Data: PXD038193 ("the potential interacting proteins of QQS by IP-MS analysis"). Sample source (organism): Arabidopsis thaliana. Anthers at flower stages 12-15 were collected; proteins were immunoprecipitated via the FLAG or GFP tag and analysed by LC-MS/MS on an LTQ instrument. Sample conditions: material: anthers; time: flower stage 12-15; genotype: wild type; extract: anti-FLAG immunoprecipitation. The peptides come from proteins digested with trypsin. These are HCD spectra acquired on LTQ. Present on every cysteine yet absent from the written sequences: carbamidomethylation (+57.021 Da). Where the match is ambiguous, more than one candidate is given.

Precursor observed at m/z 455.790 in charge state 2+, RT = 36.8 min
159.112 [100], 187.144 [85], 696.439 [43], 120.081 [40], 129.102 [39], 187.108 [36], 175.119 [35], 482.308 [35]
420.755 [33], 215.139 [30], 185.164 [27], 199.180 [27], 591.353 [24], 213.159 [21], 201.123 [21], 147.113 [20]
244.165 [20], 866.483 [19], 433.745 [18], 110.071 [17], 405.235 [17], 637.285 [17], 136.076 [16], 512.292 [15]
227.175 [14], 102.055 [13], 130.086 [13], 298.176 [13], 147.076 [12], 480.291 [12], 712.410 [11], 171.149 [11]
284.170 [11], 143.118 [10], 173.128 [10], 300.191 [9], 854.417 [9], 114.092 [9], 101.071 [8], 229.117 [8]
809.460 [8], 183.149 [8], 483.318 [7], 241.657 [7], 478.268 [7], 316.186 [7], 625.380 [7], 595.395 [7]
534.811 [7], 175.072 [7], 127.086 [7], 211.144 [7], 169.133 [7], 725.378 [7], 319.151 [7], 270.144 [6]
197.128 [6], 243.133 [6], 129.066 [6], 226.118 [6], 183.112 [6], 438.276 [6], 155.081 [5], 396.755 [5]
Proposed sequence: TITLPPLR [probable, 95%]
Modifications: none
Backbone bonds with an ion: 4 of 7
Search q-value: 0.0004
Stretches of unproven order: T1-I2, P5-L7
Peak assignments:
159.112 [100] n/a, 187.144 [85] a2, 696.439 [43] y6, 120.081 [40] n/a, 129.102 [39] n/a, 187.108 [36] n/a, 175.119 [35] y1, 482.308 [35] y4
420.755 [33] n/a, 215.139 [30] b2, 185.164 [27] n/a, 199.180 [27] n/a, 591.353 [24] n/a, 213.159 [21] n/a, 201.123 [21] n/a, 147.113 [20] n/a
244.165 [20] n/a, 866.483 [19] n/a, 433.745 [18] n/a, 110.071 [17] n/a, 405.235 [17] n/a, 637.285 [17] n/a, 136.076 [16] n/a, 512.292 [15] n/a
227.175 [14] n/a, 102.055 [13] n/a, 130.086 [13] n/a, 298.176 [13] b3-H2O, 147.076 [12] n/a, 480.291 [12] n/a, 712.410 [11] n/a, 171.149 [11] n/a
284.170 [11] n/a, 143.118 [10] n/a, 173.128 [10] n/a, 300.191 [9] n/a, 854.417 [9] n/a, 114.092 [9] n/a, 101.071 [8] n/a, 229.117 [8] n/a
809.460 [8] n/a, 183.149 [8] n/a, 483.318 [7] n/a, 241.657 [7] y4 2+, 478.268 [7] n/a, 316.186 [7] b3, 625.380 [7] n/a, 595.395 [7] y5
534.811 [7] n/a, 175.072 [7] n/a, 127.086 [7] n/a, 211.144 [7] n/a, 169.133 [7] n/a, 725.378 [7] n/a, 319.151 [7] n/a, 270.144 [6] n/a
197.128 [6] b2-H2O, 243.133 [6] n/a, 129.066 [6] n/a, 226.118 [6] n/a, 183.112 [6] n/a, 438.276 [6] n/a, 155.081 [5] n/a, 396.755 [5] y7-NH3 2+